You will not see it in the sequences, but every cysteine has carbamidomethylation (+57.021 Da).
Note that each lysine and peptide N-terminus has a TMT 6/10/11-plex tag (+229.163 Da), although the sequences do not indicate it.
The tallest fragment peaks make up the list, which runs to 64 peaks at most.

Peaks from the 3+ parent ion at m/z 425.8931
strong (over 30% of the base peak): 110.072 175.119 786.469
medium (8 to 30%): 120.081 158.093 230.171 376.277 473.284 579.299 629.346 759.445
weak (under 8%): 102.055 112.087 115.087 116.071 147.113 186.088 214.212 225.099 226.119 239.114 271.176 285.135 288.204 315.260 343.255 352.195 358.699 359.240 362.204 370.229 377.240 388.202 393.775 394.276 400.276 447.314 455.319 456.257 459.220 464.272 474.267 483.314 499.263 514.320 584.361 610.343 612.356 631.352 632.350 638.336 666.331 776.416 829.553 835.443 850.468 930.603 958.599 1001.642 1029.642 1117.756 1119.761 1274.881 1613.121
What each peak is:
175.12	y1 +R
288.20	y2 +L
359.24	y3 +A
473.28	y4 +N
610.34	y5 +H
377.24	b1 +F
464.27	b2 +S
579.30	b3 +D
666.33	b4 +S
459.22	b6++ +HN
158.09	y1-NH3
271.18	y2-NH3
456.26	y4-NH3
638.34	precursor++
110.07	immonium H
112.09	immonium R-NH3
120.08	immonium F
230.17	cleaved tag
Best candidate: FSDSHNALR (confidence 99%)
Modified residues: only the fixed ones | Calculated mass: 1274.6570 Da | Precursor mass error: +0.3 ppm | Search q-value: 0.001 | Taxon: Homo sapiens | Neutral mass: 1274.657 Da

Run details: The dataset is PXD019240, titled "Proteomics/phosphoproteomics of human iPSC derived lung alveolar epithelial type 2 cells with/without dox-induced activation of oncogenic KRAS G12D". Organism: Homo sapiens. Conditions of this sample: strain: iPSC line with NKX2-1 GFP and SFTPC tdTomato reporters; material: iPSC-derived alveolar epithelial type 2 cells; genotype: doxycycline-inducible KRAS G12D in AAVS1; extract: whole proteome; tmt mix: doxycycline vs vehicle. Proteolysis was carried out with trypsin. Instrument: Q Exactive HF-X. Processing: isotope clusters collapsed and converted to charge 1; other peaks left as measured.